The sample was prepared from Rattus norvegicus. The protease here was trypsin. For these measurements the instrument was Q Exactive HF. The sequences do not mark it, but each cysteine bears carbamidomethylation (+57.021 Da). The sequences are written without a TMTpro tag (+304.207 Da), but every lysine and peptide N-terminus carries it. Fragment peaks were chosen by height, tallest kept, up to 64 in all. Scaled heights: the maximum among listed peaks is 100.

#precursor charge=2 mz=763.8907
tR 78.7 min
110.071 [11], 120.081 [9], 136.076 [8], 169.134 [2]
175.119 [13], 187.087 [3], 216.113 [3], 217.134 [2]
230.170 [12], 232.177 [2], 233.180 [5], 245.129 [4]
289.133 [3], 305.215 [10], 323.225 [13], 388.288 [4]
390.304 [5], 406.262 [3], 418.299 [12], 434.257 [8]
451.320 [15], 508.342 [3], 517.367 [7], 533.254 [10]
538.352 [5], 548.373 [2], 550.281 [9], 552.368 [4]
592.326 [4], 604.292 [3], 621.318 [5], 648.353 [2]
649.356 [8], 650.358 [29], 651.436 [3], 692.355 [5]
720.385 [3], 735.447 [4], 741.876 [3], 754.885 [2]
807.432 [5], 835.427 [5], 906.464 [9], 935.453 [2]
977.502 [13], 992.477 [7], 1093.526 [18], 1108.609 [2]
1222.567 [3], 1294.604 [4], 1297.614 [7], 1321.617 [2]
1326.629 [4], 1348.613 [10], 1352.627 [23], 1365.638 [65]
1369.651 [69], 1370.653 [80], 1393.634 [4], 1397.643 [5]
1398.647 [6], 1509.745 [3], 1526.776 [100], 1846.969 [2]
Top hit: not identified
Neutral mass: 1525.767 Da